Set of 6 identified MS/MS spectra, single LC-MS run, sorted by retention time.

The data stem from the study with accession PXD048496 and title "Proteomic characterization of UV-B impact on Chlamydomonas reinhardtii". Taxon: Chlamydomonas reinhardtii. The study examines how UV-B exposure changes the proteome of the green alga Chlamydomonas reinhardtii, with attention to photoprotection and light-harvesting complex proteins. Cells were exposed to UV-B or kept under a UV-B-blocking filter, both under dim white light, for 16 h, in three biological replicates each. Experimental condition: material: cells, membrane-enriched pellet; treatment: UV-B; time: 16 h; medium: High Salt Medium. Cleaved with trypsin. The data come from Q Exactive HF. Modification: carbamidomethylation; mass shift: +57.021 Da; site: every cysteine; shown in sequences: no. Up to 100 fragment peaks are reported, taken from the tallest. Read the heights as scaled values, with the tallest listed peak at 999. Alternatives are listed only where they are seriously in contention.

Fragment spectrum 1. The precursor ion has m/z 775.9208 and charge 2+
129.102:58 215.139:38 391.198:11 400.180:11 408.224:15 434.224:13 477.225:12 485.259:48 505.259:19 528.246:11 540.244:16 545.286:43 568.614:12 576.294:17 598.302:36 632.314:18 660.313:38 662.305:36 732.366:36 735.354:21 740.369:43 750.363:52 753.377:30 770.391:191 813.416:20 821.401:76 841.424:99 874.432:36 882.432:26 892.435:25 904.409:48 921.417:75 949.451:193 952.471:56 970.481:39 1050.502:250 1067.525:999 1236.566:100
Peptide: EIIKPEAPQHNFK [high, 99%]
Chemical formula: C71H111N19O20
Calculated monoisotopic mass: 1549.8253 Da
Mass error: +1.1 ppm
Cleavages seen: 6 of 12
Assignments: 1067.525 is y9+, 1050.502 is y9-NH3+, 770.391 is y6+, 841.424 is y7+, 129.102 is y1-H2O+, 952.471 is y8-H2O+, 545.286 is y4+, 970.481 is y8+, 660.313 is internal PEAPQH, 215.139 is a2+, 753.377 is y6-NH3+, 408.224 is y3+, 477.225 is y8-NH3++, 391.198 is y3-NH3+, 528.246 is y4-NH3+
Further peaks fit a co-eluting peptide: AAVADATGAASSAATDAK, charge 2, m/z 774.88; its peaks: 434.224 is y4+, 505.259 is y5+, 576.294 is y6+, 750.363 is y8+, 821.401 is y9+, 892.435 is y10+, 949.451 is y11+, 1236.566 is y14+

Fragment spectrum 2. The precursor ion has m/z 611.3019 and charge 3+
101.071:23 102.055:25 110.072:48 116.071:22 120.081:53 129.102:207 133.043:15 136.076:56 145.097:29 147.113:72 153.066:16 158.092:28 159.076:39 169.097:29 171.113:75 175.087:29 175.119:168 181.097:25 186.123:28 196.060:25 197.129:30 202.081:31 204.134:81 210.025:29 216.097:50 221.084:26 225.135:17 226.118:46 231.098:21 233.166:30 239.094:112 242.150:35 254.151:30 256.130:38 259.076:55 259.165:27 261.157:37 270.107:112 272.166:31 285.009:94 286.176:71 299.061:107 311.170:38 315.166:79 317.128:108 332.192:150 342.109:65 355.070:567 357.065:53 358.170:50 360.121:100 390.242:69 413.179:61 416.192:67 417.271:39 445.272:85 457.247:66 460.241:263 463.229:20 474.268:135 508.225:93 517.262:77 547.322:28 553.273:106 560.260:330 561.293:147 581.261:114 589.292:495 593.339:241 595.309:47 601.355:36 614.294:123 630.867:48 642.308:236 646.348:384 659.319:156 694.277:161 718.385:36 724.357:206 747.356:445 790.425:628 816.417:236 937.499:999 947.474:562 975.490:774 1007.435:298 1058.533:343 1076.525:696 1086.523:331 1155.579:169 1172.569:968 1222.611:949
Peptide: SGVNMAVPTGGSQSNIQGK [high, 99%]
Chemical formula: C74H126N24O28S
Calculated monoisotopic mass: 1830.8894 Da
Mass error: -3.0 ppm
Cleavages seen: 10 of 18
Assignments: 975.490 is y10+, 1076.525 is y11+, 646.348 is y6+, 1058.533 is y11-H2O+, 560.260 is b6+, 129.102 is y1-H2O+, 1155.579 is y12-H2O+, 659.319 is b7+, 332.192 is y3+, 317.128 is internal NMA, 445.272 is y4+, 204.134 is y2+, 315.166 is y3-NH3+, 147.113 is y1+, 416.192 is internal VNMA, 216.097 is internal TGG, 358.170 is b4+, 226.118 is b3-H2O+, 256.130 is internal PTG, 202.081 is internal GGS, 186.123 is y2-H2O+, 101.071 is immonium Q

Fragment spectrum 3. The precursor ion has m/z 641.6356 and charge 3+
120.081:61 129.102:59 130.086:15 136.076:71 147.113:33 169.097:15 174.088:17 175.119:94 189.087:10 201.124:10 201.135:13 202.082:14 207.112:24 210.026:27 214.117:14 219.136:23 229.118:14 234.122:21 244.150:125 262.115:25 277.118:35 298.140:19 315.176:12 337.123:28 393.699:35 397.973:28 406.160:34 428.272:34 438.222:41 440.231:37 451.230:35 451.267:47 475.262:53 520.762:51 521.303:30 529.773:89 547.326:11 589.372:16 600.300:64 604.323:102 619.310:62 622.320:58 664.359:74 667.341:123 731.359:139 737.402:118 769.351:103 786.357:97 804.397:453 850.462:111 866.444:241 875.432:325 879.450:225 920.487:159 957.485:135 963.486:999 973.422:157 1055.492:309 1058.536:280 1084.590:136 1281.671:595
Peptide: GAQDDMDKVPEVYSNVR [fairly high, 90%]
Chemical formula: C80H127N23O30S
Calculated monoisotopic mass: 1921.8840 Da
Mass error: +0.5 ppm
Cleavages seen: 5 of 16
Assignments: 963.486 is y8+, 866.444 is y7+, 737.402 is y6+, 175.119 is y1+, 136.076 is immonium Y, 475.262 is y4+

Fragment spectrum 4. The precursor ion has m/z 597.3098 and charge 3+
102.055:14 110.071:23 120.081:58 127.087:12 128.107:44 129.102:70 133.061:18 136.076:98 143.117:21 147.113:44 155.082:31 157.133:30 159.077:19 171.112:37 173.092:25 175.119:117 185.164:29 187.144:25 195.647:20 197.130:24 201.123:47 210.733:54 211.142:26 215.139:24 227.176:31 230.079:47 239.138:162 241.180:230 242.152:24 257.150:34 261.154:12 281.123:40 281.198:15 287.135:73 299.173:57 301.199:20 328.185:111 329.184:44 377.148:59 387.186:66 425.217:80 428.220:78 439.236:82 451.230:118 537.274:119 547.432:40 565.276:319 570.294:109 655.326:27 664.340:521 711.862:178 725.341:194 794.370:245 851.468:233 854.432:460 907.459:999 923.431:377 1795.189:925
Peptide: ATNLGGLQQGSVVNFER [fairly high, 90%]
Chemical formula: C76H124N24O26
Calculated monoisotopic mass: 1788.9119 Da
Mass error: -2.4 ppm
Cleavages seen: 7 of 16
Assignments: 907.459 is y8+, 664.340 is y5+, 565.276 is y4+, 451.230 is y3+, 175.119 is y1+, 439.236 is b5-H2O+, 287.135 is b3+, 120.081 is immonium F, 299.173 is internal GLQ, 329.184 is internal TNL, 155.082 is b2-H2O+, 173.092 is b2+, 102.055 is immonium E

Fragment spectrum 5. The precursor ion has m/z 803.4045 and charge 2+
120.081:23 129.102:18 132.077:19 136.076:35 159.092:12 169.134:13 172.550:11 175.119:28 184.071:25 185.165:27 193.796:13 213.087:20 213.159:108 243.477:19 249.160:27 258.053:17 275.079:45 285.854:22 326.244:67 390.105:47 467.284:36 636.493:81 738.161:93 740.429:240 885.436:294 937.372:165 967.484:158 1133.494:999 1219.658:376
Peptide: VLLFPVDDTEDSQK [fairly high, 90%]
Chemical formula: C71H112N16O26
Calculated monoisotopic mass: 1604.7934 Da
Mass error: +0.7 ppm
Cleavages seen: 4 of 13
Assignments: 1133.494 is y10+, 937.372 is y8+, 213.159 is b2+, 326.244 is b3+, 185.165 is a2+, 120.081 is immonium F, 129.102 is y1-H2O+

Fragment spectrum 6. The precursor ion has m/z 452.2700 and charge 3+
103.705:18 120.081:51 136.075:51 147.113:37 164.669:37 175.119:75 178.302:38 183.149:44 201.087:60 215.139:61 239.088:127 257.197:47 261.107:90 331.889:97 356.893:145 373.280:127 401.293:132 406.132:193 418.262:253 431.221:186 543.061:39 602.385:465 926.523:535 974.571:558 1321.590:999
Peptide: TLAELAGPLAASLK [fairly high, 90%]
Chemical formula: C61H107N15O19
Calculated monoisotopic mass: 1353.7868 Da
Mass error: +1.0 ppm
Cleavages seen: 4 of 13
Assignments: 602.385 is y6+, 418.262 is y4+, 215.139 is b2+, 147.113 is y1+